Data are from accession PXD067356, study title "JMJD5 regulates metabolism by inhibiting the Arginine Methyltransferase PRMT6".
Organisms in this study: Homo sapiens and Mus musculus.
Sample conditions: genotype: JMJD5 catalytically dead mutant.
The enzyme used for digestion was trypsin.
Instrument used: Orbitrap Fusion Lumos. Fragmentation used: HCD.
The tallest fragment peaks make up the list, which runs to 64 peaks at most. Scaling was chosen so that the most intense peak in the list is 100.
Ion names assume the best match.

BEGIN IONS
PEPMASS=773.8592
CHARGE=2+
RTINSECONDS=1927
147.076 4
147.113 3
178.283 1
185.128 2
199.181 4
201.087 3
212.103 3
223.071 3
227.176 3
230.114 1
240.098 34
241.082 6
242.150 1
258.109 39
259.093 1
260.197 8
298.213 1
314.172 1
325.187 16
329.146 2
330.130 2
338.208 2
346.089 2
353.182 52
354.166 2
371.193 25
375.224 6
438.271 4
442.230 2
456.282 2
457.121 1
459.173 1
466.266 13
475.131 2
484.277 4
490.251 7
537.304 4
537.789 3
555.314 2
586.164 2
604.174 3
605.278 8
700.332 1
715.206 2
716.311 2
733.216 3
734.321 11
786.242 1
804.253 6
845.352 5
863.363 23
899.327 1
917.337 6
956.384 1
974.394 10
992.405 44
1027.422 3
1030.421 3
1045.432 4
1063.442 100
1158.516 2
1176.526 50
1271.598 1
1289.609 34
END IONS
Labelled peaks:
147.113,y1
260.197,y2
375.224,y3
490.251,y4
605.278,y5
734.321,y6
863.363,y7
992.405,y8
1063.442,y9
1176.526,y10
1289.609,y11
258.109,b2
371.193,b3
484.277,b4
555.314,b5
716.311,y6-H2O
845.352,y7-H2O
974.394,y8-H2O
1045.432,y9-H2O
1158.516,y10-H2O
1271.598,y11-H2O
700.332,y12-H2O^2+
240.098,b2-H2O
241.082,b2-NH3
353.182,b3-H2O
354.166,b3-NH3
466.266,b4-H2O
537.304,b5-H2O
230.114,a2
456.282,a4
185.128,LA internal
199.181,LL-CO internal
201.087,AE internal
227.176,LL internal
242.150,QL internal
259.093,EE internal
298.213,LLA internal
314.172,LAE internal
330.130,AEE internal
346.089,DDD internal
459.173,AEEE internal
475.131,EDDD internal
Possible identities: {"EQLLAEEEDDDLK": 0.99}
Mass error: -0.5 ppm
Matched intensity: 88%
Taxon: Homo sapiens
Precursor neutral mass: 1545.704 Da